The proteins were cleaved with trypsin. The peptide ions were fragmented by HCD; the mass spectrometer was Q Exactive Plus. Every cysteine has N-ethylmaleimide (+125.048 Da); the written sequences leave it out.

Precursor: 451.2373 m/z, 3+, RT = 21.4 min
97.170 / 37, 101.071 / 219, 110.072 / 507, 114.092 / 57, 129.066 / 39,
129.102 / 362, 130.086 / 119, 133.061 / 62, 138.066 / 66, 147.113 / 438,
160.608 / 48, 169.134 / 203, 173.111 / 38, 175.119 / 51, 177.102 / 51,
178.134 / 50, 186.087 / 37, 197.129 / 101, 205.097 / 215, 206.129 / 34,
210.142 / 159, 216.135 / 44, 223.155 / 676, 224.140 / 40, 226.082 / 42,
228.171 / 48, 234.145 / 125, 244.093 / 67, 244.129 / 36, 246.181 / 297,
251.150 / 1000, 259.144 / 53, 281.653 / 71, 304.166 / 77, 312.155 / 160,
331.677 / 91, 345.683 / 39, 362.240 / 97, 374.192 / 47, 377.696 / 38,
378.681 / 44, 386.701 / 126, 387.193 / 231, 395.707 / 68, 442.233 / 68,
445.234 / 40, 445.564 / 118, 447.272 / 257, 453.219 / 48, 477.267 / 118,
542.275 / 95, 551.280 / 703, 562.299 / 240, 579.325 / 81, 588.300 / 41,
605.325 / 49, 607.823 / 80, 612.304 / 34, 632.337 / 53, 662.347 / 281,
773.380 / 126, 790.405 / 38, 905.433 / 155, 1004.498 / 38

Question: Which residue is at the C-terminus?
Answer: The residue is lysine (K).

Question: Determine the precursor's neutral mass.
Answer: (m/z − 1.00728) × 3 = 1350.690 Da.

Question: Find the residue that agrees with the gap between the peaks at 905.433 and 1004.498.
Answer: The observed gap, 99.065, agrees with the residue mass of valine (V), 99.068.

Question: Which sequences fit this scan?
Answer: HLPVDQGQDKSK
How sure: 0.99

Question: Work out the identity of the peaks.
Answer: 101.07 is imm Q | 110.07 is imm H | 129.10 is y1-H2O | 130.09 is y1-NH3 | 147.11 is y1 | 169.13 is internal-PV-CO | 173.11 is y3-NH3++ | 186.09 is internal-QG | 197.13 is internal-PV | 216.14 is y2-H2O | 223.16 is a2 | 224.14 is b4++ | 234.15 is y2 | 244.09 is internal-DQ | 244.13 is internal-DK | 251.15 is b2 | 281.65 is b5++ | 312.16 is internal-PVD | 331.68 is y6++ | 345.68 is b6++ | 362.24 is y3 | 374.19 is b7++ | 386.70 is y7-H2O++ | 387.19 is y7-NH3++ | 395.71 is y7++ | 445.23 is parent-H2O+++ | 445.56 is parent-NH3+++ | 447.27 is b4 | 453.22 is y8++ | 477.27 is y4 | 542.28 is y10-H2O++ | 551.28 is y10++ | 562.30 is b5 | 588.30 is y5-NH3 | 605.33 is y5 | 607.82 is y11++ | 662.35 is y6 | 773.38 is y7-NH3 | 790.41 is y7 | 905.43 is y8 | 1004.50 is y9

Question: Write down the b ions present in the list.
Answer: b2, b4, b5, b6 and b7.

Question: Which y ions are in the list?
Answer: y1, y2, y3, y4, y5, y6, y7, y8, y9, y10 and y11.

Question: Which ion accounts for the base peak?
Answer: The peak at m/z 251.150 belongs to b2, i.e. the first 2 residues (HL), charge 1+.